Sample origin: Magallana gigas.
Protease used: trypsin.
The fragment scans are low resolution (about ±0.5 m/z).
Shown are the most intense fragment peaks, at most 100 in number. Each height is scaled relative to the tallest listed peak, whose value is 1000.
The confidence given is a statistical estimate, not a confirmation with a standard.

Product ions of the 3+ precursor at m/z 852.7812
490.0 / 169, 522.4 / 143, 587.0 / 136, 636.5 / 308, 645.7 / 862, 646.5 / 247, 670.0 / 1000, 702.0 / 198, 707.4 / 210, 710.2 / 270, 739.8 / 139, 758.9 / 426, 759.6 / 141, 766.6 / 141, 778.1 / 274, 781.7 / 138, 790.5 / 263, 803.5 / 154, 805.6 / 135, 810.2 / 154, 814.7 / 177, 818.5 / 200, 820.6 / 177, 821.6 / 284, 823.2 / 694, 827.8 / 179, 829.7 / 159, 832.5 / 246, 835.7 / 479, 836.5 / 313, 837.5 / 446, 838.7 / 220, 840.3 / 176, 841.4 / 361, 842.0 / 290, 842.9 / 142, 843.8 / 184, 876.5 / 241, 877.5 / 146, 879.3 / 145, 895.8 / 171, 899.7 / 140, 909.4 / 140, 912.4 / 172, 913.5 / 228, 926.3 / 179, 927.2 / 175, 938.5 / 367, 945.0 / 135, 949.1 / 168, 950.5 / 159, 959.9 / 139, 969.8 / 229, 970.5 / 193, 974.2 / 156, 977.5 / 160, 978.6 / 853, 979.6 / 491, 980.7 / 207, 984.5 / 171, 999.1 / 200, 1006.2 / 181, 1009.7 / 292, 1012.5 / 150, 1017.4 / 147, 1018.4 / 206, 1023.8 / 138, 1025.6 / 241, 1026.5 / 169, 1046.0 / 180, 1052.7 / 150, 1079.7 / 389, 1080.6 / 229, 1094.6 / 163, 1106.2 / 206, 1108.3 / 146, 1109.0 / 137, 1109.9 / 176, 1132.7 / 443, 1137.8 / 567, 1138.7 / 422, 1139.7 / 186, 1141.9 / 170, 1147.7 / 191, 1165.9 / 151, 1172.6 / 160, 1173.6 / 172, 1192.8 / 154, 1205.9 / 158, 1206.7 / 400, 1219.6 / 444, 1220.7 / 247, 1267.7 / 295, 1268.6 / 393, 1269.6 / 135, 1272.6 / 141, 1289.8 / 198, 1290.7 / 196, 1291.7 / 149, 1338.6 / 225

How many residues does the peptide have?
21 residues in total.

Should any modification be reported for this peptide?
No.

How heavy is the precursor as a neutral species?
2555.322 Da, which is the difference m/z − 1.00728 multiplied by 3.

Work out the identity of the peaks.
978.6  y_8
1079.7  y_9
1192.8  y_10
1289.8  y_11
645.7  y_11 2+
710.2  y_12 2+
766.6  y_13 2+
823.2  y_14 2+
912.4  b_7
1025.6  b_8
1267.7  b_10
1205.9  b_20 2+
979.6  y_8 13C
1026.5  b_8 13C
1080.6  y_9 13C
1290.7  y_11 13C

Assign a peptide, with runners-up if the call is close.
LYNMNYLILEPLTPYTDILEK
Probability: 99%

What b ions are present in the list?
b7, b8, b10 and b20.

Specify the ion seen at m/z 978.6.
m/z 978.6 represents y_8, namely the last 8 residues (PYTDILEK), charge 1+.

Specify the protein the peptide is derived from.
Methyltransferase FkbM domain-containing protein (A0A8W8MVG8), residues 216 to 236 (not unique: other genes encoding it, 2).